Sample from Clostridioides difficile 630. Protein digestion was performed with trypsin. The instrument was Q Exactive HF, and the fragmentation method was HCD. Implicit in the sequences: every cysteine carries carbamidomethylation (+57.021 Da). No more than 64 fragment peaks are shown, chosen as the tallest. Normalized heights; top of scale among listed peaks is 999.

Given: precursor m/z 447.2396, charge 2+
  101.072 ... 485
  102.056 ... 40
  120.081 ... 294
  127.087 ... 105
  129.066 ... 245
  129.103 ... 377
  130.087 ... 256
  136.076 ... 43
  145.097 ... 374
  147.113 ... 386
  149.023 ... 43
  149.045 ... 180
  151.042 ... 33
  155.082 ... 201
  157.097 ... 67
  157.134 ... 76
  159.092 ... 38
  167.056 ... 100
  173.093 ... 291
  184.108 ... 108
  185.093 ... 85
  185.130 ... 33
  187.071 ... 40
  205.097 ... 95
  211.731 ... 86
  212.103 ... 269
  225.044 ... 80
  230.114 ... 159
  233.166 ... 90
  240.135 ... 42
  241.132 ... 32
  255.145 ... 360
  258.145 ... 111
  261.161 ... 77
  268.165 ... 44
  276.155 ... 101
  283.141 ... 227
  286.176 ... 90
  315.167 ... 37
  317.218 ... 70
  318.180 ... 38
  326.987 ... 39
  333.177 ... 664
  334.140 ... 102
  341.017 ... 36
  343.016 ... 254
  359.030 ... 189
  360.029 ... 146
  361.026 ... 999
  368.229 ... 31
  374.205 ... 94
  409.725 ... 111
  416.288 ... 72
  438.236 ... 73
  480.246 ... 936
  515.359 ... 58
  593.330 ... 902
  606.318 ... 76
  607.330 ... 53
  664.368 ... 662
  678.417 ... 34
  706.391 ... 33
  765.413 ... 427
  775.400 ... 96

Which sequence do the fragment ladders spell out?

Precursor at m/z 447.2396 and 2+, hence neutral mass 892.465 Da.

Take water plus a proton (19.018) as the start and read the y series from the C-terminus:
y1 147.113: +128.095 = K
y2 276.155: +129.042 = E
y3 333.177: +57.022 = G
y4 480.246: +147.069 = F
y5 593.330: +113.084 = L/I
y6 664.368: +71.038 = A
y7 765.413: +101.045 = T
MH+ exceeds the last y ion by 128.06, corresponding to a mass that would fit Q, or A + G

Series: b; read from: N-terminus; start: a proton (1.007):
b ion 129.066: +128.059 = a mass that would fit Q, or A + G
b ion 230.114: +101.048 = T

That gives (128.059 Da)TALFGEK; these steps do not settle the rest. Mass does not tell L from I, so L stands for either.

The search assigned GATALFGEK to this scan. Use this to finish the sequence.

128.059 Da is GA, whose residues add up to 128.059.
Whole peptide: calculated 892.465 Da, measured 892.465.

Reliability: 99%
Interpreted peaks: 101.072: a2, 102.056: imm. E, 120.081: imm. F, 129.066: b2, 129.103: y1-H2O, 130.087: y1-NH3, 145.097: int(AT-CO), 147.113: y1, 155.082: int(AT-H2O), 157.134: int(AL-CO), 173.093: int(AT), 185.130: int(AL), 187.071: int(GE), 205.097: int(FG), 212.103: b3-H2O, 230.114: b3, 233.166: int(LF-CO), 258.145: y2-H2O, 261.161: int(LF), 268.165: int(TAL-H2O), 276.155: y2, 283.141: b4-H2O, 286.176: int(TAL), 315.167: y3-H2O, 318.180: int(LFG), 333.177: y3, 334.140: int(FGE), 374.205: y7-H2O²⁺, 409.725: y8-H2O²⁺, 438.236: precursor-H2O²⁺, 480.246: y4, 593.330: y5, 664.368: y6, 765.413: y7
Likely co-fragmented peptide: NTYVVGIK, 2+, precursor 447.26. Ions: 317.218: y3, 416.288: y4, 515.359: y5, 678.417: y6